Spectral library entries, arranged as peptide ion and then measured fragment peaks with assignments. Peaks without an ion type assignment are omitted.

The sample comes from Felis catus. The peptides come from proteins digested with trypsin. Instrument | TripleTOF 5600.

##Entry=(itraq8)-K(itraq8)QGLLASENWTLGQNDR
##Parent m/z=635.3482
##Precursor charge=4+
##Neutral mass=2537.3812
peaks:
{1219.807, 22} b6
{1035.703, 24} b4
{922.603, 19} b3
{803.390, 35} y7
{775.455, 26} b9++
{737.502, 19} b1
{702.360, 57} y6
{589.279, 66} y5
{175.119, 45} y1
{159.092, 100} W immonium
Probability: 99%

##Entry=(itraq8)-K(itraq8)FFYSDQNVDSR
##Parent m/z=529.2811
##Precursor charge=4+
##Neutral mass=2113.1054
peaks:
{1396.771, 8} b6
{1194.703, 7} b4
{1003.656, 26} a3
{884.578, 38} b2
{856.578, 20} a2
{737.507, 56} b1
{701.315, 11} y6-NH3
{590.291, 15} y5
{516.325, 21} b3++
{476.247, 16} y4
{377.176, 32} y3
{305.212, 11} cleaved tag
{262.153, 100} y2
{245.122, 8} y2-NH3
{203.066, 6} int. SD
{175.120, 19} y1
{158.093, 11} y1-NH3
{136.077, 47} Y immonium
Probability: 99%

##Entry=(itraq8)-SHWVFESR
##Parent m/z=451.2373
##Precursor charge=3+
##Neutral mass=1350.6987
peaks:
{823.407, 9} y6
{637.333, 15} y5
{538.256, 14} y4
{529.295, 20} b2
{511.295, 9} b2-H2O
{392.240, 21} b1
{305.210, 12} cleaved tag
{262.154, 27} y2
{245.123, 12} y2-NH3
{175.120, 21} y1
{159.093, 100} W immonium
{110.073, 63} H immonium
Probability: 99%

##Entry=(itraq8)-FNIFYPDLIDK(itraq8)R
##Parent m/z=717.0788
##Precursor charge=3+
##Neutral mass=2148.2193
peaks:
{1323.752, 27} y8
{679.404, 46} b3
{607.410, 30} y2
{566.315, 62} b2
{452.281, 41} b1
{175.120, 60} y1
{136.077, 100} Y immonium
Probability: 99%

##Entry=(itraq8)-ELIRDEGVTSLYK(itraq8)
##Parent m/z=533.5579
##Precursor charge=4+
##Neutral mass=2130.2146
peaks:
{1386.766, 26} b10-H2O
{1216.684, 26} b8
{1117.617, 42} b7
{547.339, 15} b2
{451.317, 100} y1
{305.211, 28} cleaved tag
{136.076, 99} Y immonium
Probability: 99%